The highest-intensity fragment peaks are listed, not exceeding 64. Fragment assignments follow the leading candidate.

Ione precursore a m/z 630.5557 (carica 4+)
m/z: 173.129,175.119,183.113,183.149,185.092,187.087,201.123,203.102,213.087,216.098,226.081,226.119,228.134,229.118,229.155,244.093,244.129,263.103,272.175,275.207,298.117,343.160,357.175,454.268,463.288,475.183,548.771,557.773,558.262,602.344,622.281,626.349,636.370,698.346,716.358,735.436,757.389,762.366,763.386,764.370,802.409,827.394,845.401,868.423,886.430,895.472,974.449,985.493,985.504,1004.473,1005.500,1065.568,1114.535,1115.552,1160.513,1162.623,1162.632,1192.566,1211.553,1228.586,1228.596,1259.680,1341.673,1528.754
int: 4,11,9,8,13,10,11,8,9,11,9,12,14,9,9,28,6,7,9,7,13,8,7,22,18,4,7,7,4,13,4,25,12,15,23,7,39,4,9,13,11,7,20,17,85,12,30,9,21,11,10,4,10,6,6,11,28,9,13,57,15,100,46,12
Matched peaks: {"y2 +KK": 275.207, "y4 +ST": 463.288, "y5 +Y": 626.349, "y6 +M": 757.389, "y7 +E": 886.430, "y8 +V": 985.504, "y9 +E": 1114.535, "y9++": 557.773, "y10 +N": 1228.586, "y11 +L": 1341.673, "y12++ +W": 764.370, "y7-H2O": 868.423, "y9-H2O++": 548.771, "y10-NH3": 1211.553, "y16-NH3++": 1005.500, "b2-H2O": 213.087, "b4-H2O": 475.183, "b6-H2O": 716.358, "b7-H2O": 845.401, "b8-H2O": 974.449, "b9-H2O": 1160.513, "a2": 203.102, "int EV-CO": 201.123, "int NE-CO": 216.098, "int NE-H2O": 226.081, "int LN": 228.134, "int EV": 229.118, "int NE": 244.093, "int DK": 244.129, "int FD": 263.103, "int NEV": 343.160, "int LNE": 357.175}
Call: ETFDKLEEWLNEVEMYSTKK
Estimated confidence: 99%
Alternative assignments: none close
Chemical formula: C113H171N25O38S
Explained intensity: 58%
Bonds covered: 10 of 19
From protein: small monomeric GTPase (NEMVEDRAFT_v1g184492, A7S1E6)
Species: Nematostella vectensis

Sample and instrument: Sample organism: Nematostella vectensis. For digestion, trypsin was used. MS used: Q Exactive. Processing: isotope clusters collapsed and converted to charge 1; other peaks left as measured.